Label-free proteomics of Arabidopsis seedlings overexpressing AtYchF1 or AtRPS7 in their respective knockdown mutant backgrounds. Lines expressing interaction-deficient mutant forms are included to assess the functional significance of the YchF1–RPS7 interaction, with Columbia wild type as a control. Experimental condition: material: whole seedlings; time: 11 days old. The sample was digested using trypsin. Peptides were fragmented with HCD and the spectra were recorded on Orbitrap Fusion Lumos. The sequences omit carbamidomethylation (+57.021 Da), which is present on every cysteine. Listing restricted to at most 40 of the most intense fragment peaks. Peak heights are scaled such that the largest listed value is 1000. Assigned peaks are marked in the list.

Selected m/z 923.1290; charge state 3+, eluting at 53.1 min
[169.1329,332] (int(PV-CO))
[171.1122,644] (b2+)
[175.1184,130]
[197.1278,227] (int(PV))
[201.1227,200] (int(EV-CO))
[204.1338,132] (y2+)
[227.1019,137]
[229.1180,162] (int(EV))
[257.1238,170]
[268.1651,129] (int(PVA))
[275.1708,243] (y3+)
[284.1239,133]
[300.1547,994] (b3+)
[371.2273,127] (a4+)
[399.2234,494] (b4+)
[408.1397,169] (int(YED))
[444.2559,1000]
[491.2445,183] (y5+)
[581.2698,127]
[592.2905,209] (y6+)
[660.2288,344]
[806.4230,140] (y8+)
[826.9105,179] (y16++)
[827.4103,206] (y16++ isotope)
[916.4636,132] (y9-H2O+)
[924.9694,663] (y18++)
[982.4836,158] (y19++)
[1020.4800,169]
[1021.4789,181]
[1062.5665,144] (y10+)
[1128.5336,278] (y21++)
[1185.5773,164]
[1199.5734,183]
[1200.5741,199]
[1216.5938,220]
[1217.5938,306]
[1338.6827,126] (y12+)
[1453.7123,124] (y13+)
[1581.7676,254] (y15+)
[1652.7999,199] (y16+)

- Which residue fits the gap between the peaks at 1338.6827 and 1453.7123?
  Taking the difference yields 115.0296, in agreement with aspartate (D), residue mass 115.0269.

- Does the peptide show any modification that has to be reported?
  None.

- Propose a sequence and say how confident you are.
  GIEVIYEDPVAGADFEKQTLTTDAGK
Estimated confidence: 99%

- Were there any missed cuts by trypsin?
  Missed sites: 1, after K17.